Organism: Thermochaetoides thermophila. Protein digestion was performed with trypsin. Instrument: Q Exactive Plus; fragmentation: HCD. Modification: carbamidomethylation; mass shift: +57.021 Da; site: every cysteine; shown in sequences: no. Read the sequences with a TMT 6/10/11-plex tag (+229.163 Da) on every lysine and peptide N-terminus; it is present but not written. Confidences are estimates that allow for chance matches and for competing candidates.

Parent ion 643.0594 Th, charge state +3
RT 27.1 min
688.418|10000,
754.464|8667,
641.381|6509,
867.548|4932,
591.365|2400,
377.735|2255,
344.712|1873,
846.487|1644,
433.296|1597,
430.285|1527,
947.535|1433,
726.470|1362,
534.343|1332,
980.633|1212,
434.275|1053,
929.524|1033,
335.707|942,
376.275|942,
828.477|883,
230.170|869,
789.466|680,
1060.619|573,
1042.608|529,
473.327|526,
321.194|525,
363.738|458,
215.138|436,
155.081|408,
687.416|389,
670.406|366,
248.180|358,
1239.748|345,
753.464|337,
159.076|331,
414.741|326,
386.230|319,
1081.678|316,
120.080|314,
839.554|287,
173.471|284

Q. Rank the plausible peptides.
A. SLPNIIITGTPGTGK - 99%

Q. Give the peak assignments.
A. {"internal PG": 155.08, "internal TG": 159.08, "internal IT": 215.14, "whole tag": 230.17, "y5-H2O++": 335.71, "y5++": 344.71, "y1": 376.28, "y6-H2O++": 386.23, "y7-H2O++": 414.74, "b2": 430.29, "y2": 433.30, "y3": 534.34, "y4": 591.37, "b4": 641.38, "y5-H2O": 670.41, "y5": 688.42, "a5": 726.47, "b5": 754.46, "y6": 789.47, "y7-H2O": 828.48, "a6": 839.55, "y7": 846.49, "b6": 867.55, "y8-H2O": 929.52, "y8": 947.54, "b7": 980.63, "y9-H2O": 1042.61, "y9": 1060.62, "b8": 1081.68, "b10": 1239.75}

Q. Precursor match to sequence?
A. A theoretical m/z of 643.0591 puts the error at +0.4 ppm.